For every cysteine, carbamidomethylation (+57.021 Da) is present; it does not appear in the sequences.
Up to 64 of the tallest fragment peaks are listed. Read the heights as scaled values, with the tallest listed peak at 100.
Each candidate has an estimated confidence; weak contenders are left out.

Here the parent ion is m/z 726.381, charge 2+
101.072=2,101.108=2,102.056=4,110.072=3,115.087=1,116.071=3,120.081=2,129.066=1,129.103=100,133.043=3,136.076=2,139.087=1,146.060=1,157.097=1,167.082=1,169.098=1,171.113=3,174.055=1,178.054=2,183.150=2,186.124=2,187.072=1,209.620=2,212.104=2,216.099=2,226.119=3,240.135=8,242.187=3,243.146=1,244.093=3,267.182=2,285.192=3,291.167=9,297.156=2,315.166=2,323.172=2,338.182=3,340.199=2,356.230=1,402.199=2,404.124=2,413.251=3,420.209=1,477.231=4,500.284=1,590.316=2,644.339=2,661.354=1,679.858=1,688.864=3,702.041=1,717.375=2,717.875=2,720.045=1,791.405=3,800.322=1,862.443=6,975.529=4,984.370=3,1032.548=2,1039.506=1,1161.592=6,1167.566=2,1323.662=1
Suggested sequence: KGVGASGSFALGEKSG - secure
PTMs: none
Molecular formula: C62H102N18O22
Theoretical neutral mass: 1450.7416 Da
Intensity explained: 33%
Backbone bonds with an ion: 12 of 15
Observed mass: 1450.747 Da
Annotation:
101.072=2 none,101.108=2 a(1)+,102.056=4 immonium E,110.072=3 none,115.087=1 none,116.071=3 none,120.081=2 immonium F,129.066=1 none,129.103=100 none,133.043=3 none,136.076=2 none,139.087=1 none,146.060=1 none,157.097=1 none,167.082=1 none,169.098=1 b(2)-NH3+,171.113=3 none,174.055=1 none,178.054=2 none,183.150=2 none,186.124=2 b(2)+,187.072=1 none,209.620=2 none,212.104=2 none,216.099=2 int GAS,226.119=3 none,240.135=8 none,242.187=3 none,243.146=1 none,244.093=3 none,267.182=2 b(3)-H2O+,285.192=3 b(3)+,291.167=9 y(3)+,297.156=2 int GEK-H2O,315.166=2 int GEK,323.172=2 none,338.182=3 none,340.199=2 none,356.230=1 none,402.199=2 y(4)-H2O+,404.124=2 none,413.251=3 b(5)+,420.209=1 y(4)+,477.231=4 y(5)+,500.284=1 b(6)+,590.316=2 y(6)+,644.339=2 b(8)+,661.354=1 y(7)+,679.858=1 b(15)-H2O++,688.864=3 b(15)++,702.041=1 none,717.375=2 parent-H2O++,717.875=2 parent-H2O++ 13C,720.045=1 none,791.405=3 b(9)+,800.322=1 none,862.443=6 b(10)+,975.529=4 b(11)+,984.370=3 none,1032.548=2 b(12)+,1039.506=1 y(11)+,1161.592=6 b(13)+,1167.566=2 y(13)+,1323.662=1 y(15)+

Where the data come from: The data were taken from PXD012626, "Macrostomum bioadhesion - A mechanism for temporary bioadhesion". This sample is of Macrostomum lignano origin. Sample conditions: strain: DV1; material: tail tissue; extract: deglycosylated. Enzyme: Lys-N. For these measurements the instrument was Q Exactive and fragmentation was done by HCD.